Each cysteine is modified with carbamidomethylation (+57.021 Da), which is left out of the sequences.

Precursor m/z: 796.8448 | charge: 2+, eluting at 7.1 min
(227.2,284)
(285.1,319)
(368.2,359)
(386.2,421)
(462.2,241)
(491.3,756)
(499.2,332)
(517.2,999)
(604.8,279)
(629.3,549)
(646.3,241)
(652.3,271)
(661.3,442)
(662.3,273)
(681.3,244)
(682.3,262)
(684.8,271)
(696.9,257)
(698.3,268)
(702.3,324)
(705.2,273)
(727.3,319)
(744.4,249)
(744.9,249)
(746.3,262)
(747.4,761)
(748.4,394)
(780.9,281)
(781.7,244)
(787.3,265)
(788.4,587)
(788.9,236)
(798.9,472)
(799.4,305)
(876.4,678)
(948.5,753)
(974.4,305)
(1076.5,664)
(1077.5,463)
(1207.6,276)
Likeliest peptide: EAANMEAEQQNETK
Probability correct: 0.99
Close rivals: none close
Mass error: -2.1 ppm
Intensity explained: 53%
Organism: Saccharomyces cerevisiae
Termini: one end was not made by the enzyme
Residues whose order the peaks leave open: E1-A2, N11-K14
Assigned peaks:
- 368.2: b(4)-H2O
- 386.2: b(4)
- 491.3: y(4)
- 499.2: b(5)-H2O
- 517.2: b(5)
- 629.3: b(6)-NH3
- 646.3: b(6)
- 652.3: y(11)-H2O++
- 661.3: y(11)++
- 696.9: y(12)++
- 747.4: y(6)
- 748.4: y(6) isotope
- 876.4: y(7)
- 974.4: b(9)
- 1076.5: y(9)
- 1077.5: y(9) isotope
- 1207.6: y(10)

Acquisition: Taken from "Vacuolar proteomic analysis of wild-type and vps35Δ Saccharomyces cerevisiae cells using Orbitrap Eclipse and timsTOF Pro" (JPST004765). The sample was sourced from Saccharomyces cerevisiae. Label-free proteomics of vacuoles isolated from wild-type and vps35Δ (retromer-deficient) Saccharomyces cerevisiae BY4741 cells harvested at stationary phase. The aim is to identify retromer cargoes that accumulate on vacuoles when retromer fails and that promote vacuolar membrane curvature linked to lipid droplet degradation. Conditions of this sample: strain: BY4741; material: isolated vacuoles; genotype: vps35 deletion; time: stationary phase. Cleavage enzyme: trypsin. Low-resolution MS/MS; allow 0.5 m/z on fragment masses.